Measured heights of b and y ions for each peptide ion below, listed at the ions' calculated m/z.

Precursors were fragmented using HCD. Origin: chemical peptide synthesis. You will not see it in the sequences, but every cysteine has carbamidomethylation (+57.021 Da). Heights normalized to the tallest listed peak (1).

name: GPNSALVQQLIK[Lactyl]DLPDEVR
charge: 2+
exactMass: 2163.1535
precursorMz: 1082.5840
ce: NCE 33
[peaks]
728.3937;1.000 y6
1525.8220;0.668 y12
615.3097;0.650 y5
1043.5367;0.584 y8
1624.8905;0.475 y13
1156.6208;0.461 y9
403.2299;0.444 y3
1269.7048;0.427 y10
843.4207;0.412 y7
1397.7634;0.369 y11
175.1190;0.351 y1
540.2776;0.257 b6
274.1874;0.238 y2
1737.9745;0.221 y14
639.3461;0.211 b7
269.1244;0.172 b3
427.1936;0.117 b5
155.0815;0.091 b2
356.1565;0.088 b4
895.4632;0.076 b9
1008.5472;0.065 b10
518.2569;0.050 y4
767.4046;0.044 b8

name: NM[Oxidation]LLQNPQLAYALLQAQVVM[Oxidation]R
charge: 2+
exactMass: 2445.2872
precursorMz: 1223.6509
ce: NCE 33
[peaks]
262.0856;1.000 b2
375.1697;0.960 b3
488.2537;0.278 b4
1716.9465;0.234 y15
1307.7140;0.198 y11
1378.7511;0.196 y12
1144.6506;0.144 y10
847.4454;0.141 y7
175.1190;0.130 y1
719.3868;0.127 y6
960.5295;0.110 y8
1073.6135;0.106 y9
1830.9895;0.085 y16
1491.8352;0.083 y13
616.3123;0.082 b5
322.1544;0.075 y2
421.2228;0.059 y3
730.3552;0.052 b6
520.2912;0.044 y4
648.3497;0.039 y5
1959.0481;0.031 y17

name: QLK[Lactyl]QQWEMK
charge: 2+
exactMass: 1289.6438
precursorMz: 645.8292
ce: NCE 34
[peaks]
278.1533;1.000 y2
147.1128;0.963 y1
1049.5084;0.927 y7
849.3923;0.741 y6
593.2752;0.650 y4
721.3338;0.438 y5
242.1499;0.292 b2
407.1959;0.288 y3
442.2660;0.205 b3
525.2579;0.191 y7++
1162.5925;0.101 y8

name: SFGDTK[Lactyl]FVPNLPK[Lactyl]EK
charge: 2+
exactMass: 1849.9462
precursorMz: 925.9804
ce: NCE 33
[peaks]
573.3243;1.000 y4
897.5040;0.946 y7
1143.6409;0.171 y9
996.5724;0.151 y8
686.4083;0.136 y5
235.1077;0.115 b2
147.1128;0.078 y1
476.2715;0.054 y3
407.1561;0.047 b4
800.4512;0.044 y6
508.2038;0.039 b5
708.3199;0.038 b6
292.1292;0.035 b3
1343.7570;0.035 y10
855.3883;0.029 b7
276.1554;0.021 y2
788.4063;0.016 b13++
1444.8046;0.013 y11
954.4567;0.012 b8

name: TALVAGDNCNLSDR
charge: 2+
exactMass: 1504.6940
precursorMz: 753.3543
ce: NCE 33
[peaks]
1121.4640;1.000 y10
1050.4269;0.680 y9
286.1761;0.643 b3
173.0921;0.536 b2
1220.5325;0.303 y11
878.3785;0.287 y7
175.1190;0.200 y1
377.1779;0.117 y3
993.4055;0.104 y8
385.2445;0.095 b4
764.3356;0.070 y6
604.3049;0.065 y5
490.2620;0.039 y4
1333.6165;0.035 y12
290.1459;0.033 y2
456.2816;0.020 b5

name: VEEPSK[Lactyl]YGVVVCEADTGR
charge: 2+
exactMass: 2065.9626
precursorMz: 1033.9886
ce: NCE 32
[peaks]
229.1183;1.000 b2
333.1881;0.587 y3
1162.5521;0.496 y11
742.3618;0.446 b6
358.1609;0.359 b3
519.2521;0.344 y5
648.2947;0.256 y6
962.4465;0.253 b8
448.2150;0.241 y4
232.1404;0.237 y2
905.4251;0.236 b7
1061.5150;0.185 b9
175.1190;0.142 y1
1259.6519;0.062 b11
1160.5834;0.036 b10
1619.7622;0.021 b14
808.3254;0.017 y7
1006.4622;0.013 y9
542.2457;0.011 b5

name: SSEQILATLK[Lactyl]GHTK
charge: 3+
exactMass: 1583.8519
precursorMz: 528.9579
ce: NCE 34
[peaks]
927.5258;1.000 y8
642.3569;0.843 y5
856.4887;0.818 y7
1040.6099;0.623 y9
442.2408;0.561 y4
755.4410;0.513 y6
175.0713;0.367 b2
248.1605;0.219 y2
432.1725;0.218 b4
520.8086;0.183 y9++
428.7480;0.177 y7++
464.2665;0.169 y8++
385.2194;0.165 y3
1153.6940;0.141 y10
545.2566;0.140 b5
147.1128;0.133 y1
304.1139;0.083 b3
378.2242;0.082 y6++
577.3506;0.055 y10++
321.6821;0.048 y5++
658.3406;0.047 b6
641.3799;0.034 y11++
729.3777;0.026 b7
749.4172;0.016 y13++

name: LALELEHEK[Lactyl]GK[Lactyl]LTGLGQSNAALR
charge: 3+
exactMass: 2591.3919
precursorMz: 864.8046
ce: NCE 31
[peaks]
816.4323;1.000 y8
175.1190;0.747 y1
986.5378;0.711 y10
1087.5854;0.609 y11
1209.6473;0.526 b22++
631.3522;0.500 y6
544.3202;0.290 y5
759.4108;0.255 y7
1192.6208;0.237 b10
185.1284;0.234 b2
806.4407;0.195 b7
288.2030;0.185 y2
929.5163;0.112 y9
1135.5994;0.111 b9
1200.6696;0.087 y12
493.7725;0.068 y10++
1025.0468;0.063 b18++
935.4833;0.052 b8
729.4072;0.043 y14++
803.9380;0.042 b13++
596.8140;0.039 b10++
568.3033;0.037 b9++
1117.5868;0.036 b20++
696.8721;0.033 b11++
1606.8687;0.029 b13
359.2401;0.028 y3
753.4141;0.024 b12++
298.2125;0.023 b3
1786.9657;0.023 y16
427.2551;0.019 b4
1148.1006;0.018 y20++
962.5160;0.013 y17++
1392.7369;0.009 b11
1505.8210;0.007 b12

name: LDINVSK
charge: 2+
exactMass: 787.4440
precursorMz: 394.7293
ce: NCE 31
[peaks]
675.3672;1.000 y6
560.3402;0.925 y5
229.1183;0.442 b2
234.1448;0.422 y2
447.2562;0.404 y4
333.2133;0.183 y3
147.1128;0.150 y1
224.1317;0.130 y4++
338.1872;0.048 y6++
342.2024;0.036 b3
642.3457;0.034 b6
280.6738;0.011 y5++
555.3137;0.009 b5
456.2453;0.007 b4

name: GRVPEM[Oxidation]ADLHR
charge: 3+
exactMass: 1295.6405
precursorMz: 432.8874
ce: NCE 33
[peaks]
539.2936;1.000 b5
540.2889;0.905 y4
313.1983;0.745 b3
425.2619;0.712 y3
175.1190;0.609 y1
611.3260;0.498 y5
312.1779;0.389 y2
214.1299;0.270 b2
213.1346;0.142 y3++
343.6682;0.082 b6++
156.5926;0.079 y2++
686.3290;0.079 b6
270.6481;0.071 y4++
270.1505;0.066 b5++
872.3931;0.066 b8
306.1666;0.051 y5++
758.3614;0.039 y6
205.6292;0.037 b4++
379.6843;0.029 y6++
410.2510;0.021 b4

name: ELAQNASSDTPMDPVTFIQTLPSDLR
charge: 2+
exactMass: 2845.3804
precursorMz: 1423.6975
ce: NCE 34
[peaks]
288.2030;1.000 y2
587.3148;0.930 y5
1486.8264;0.843 y13
929.5051;0.371 y8
1829.9467;0.268 y16
1290.7052;0.242 y11
700.3988;0.239 y6
801.4303;0.209 y14++
801.4465;0.209 y7
1042.5891;0.192 y9
1189.6576;0.181 y10
175.1190;0.147 y1
1601.8534;0.086 y14
243.1339;0.082 b2
627.3097;0.057 b6
1930.9943;0.056 y17
556.2725;0.053 b5
442.2296;0.042 b4
1732.8938;0.039 y15
314.1711;0.034 b3